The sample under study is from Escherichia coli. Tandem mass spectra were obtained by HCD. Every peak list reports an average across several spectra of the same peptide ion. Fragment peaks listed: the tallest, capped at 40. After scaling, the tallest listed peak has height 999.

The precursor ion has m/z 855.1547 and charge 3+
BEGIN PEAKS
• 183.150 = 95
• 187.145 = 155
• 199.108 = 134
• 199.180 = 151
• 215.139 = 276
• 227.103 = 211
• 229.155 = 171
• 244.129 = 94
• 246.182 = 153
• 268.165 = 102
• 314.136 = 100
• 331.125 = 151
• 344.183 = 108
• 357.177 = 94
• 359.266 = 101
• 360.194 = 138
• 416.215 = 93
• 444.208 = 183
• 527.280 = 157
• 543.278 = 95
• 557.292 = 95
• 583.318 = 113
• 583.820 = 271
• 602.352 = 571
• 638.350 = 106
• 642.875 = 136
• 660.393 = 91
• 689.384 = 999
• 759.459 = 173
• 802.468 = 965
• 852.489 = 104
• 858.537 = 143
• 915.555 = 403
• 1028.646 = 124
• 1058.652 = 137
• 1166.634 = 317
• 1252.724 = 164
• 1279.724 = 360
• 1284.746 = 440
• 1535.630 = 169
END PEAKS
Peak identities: 1284.746 (y12) | 1279.724 (b12) | 1166.634 (b11) | 583.820 (b11 2+) | 759.459 (y7) | 858.537 (y8) | 1058.652 (y10) | 642.875 (y12 2+) | 344.183 (internal TEI) | 314.136 (internal PES) | 660.393 (y6)
Candidate peptides:
#1 GQLADRLPPFAIPESLVVVTEIAK - 90%
Modified residues: none
Theoretical neutral mass: 2562.4421 Da
Share of listed intensity explained: 26%
Backbone bonds with an ion: 6 of 23
Residues whose order the peaks leave open: G1-A11, P13-E14, S15-L16, V19-K24